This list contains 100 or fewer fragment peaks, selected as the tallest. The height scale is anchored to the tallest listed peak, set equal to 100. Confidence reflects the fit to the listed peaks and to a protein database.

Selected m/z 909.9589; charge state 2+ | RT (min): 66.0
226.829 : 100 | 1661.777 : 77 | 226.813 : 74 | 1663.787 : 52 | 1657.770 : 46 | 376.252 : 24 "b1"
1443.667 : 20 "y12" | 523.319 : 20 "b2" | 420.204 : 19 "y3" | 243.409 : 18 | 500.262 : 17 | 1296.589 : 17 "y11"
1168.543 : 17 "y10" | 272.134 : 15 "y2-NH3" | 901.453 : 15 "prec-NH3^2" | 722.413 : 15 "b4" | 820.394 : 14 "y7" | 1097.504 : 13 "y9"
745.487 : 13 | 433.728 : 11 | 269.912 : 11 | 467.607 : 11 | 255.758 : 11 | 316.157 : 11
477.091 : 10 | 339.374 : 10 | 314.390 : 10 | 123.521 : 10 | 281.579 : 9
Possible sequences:
1) (tmtpro)-AFQANYSALEMNR (50%)
2) (tmtpro)-AFQANYSAIEMNR (50%)

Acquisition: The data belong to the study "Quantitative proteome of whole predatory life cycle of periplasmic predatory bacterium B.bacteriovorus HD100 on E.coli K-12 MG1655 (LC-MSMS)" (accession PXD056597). Species: Bdellovibrio bacteriovorus HD100. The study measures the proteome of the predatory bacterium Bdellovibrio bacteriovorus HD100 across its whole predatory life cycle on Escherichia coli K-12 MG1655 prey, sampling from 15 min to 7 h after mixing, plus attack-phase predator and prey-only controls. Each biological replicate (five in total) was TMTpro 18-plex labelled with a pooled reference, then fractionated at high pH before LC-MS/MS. Sample details: strain: HD100 and K-12 MG1655; material: cell pellet; genotype: wild type; medium: Ca/HEPES buffer. The digesting enzyme was trypsin. Acquired on Orbitrap Fusion Lumos.